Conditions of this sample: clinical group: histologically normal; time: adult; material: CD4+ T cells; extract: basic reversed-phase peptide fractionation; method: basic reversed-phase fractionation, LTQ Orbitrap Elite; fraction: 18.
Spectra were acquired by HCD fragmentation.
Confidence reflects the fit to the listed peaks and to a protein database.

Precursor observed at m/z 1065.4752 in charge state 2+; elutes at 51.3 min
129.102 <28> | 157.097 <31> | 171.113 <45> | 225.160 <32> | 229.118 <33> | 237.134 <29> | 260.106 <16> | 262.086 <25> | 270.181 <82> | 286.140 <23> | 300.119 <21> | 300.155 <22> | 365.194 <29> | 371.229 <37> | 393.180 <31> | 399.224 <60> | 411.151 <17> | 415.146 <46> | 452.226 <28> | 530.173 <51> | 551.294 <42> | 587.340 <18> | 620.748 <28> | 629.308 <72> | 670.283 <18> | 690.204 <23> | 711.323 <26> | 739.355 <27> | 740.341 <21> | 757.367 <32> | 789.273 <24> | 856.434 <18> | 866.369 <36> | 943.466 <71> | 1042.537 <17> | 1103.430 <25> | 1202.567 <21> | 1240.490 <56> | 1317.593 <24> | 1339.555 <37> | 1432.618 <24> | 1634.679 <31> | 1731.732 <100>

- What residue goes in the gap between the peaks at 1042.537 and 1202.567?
  They sit 160.030 apart, and that matches cysteine (C) with carbamidomethylation (residue mass 160.031).

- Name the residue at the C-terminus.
  L/I, that is, leucine or isoleucine.

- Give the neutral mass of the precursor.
  First m/z − 1.00728, then × 2: 2128.936 Da.

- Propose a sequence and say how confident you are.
  LGVEPSDDDC[Carbamidomethyl]VSVQHVC[Carbamidomethyl]TI 99%

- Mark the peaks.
  * 1731.732 = y15
* 270.181 = b3
* 629.308 = y5
* 943.466 = y8
* 399.224 = b4
* 530.173 = internal PSDDD
* 415.146 = internal PSDD
* 171.113 = b2
* 371.229 = a4
* 866.369 = y15^2+
* 229.118 = internal VE
* 757.367 = y6
* 1634.679 = y14
* 157.097 = internal GV
* 393.180 = y3
* 365.194 = internal VQH
* 237.134 = internal HV
* 452.226 = internal SVQH
* 129.102 = internal GV-CO
* 739.355 = y6-H2O
* 262.086 = internal C[Carbamidomethyl]T
* 1317.593 = y11
* 1432.618 = y12
* 286.140 = internal GVE
* 690.204 = internal PSDDDC[Carbamidomethyl]
* 1202.567 = y10
* 300.119 = internal PSD
* 740.341 = y6-NH3
* 856.434 = y7
* 1042.537 = y9
* 260.106 = internal C[Carbamidomethyl]V

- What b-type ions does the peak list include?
  b2, b3 and b4.

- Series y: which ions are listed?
  y3, y5, y6, y7, y8, y9, y10, y11, y12, y14 and y15.